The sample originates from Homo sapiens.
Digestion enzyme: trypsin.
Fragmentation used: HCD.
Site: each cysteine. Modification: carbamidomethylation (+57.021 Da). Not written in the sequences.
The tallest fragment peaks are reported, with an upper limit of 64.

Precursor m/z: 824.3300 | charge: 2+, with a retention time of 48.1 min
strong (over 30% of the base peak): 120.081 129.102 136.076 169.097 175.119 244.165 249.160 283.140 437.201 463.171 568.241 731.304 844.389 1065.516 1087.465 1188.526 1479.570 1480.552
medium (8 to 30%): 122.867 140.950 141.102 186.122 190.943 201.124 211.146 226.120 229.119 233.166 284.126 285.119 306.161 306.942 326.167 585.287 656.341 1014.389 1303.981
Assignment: PSN[Deamidated]CTNELYMMMR, probability 85%
Modifications: deamidation on N3
Formula: C66H106N18O23S4
Calculated mass: 1646.6561 Da
Error: -6.5 ppm
Explained intensity: 43%
Bonds covered: 8 of 12
Taxon: Homo sapiens
Precursor neutral mass: 1646.645 Da
Peak identities: 175.119 [y1], 306.161 [y2], 437.201 [y3], 568.241 [y4], 731.304 [y5], 844.389 [y6], 1087.465 [y8], 1188.526 [y9], 136.076 [Imm-Y]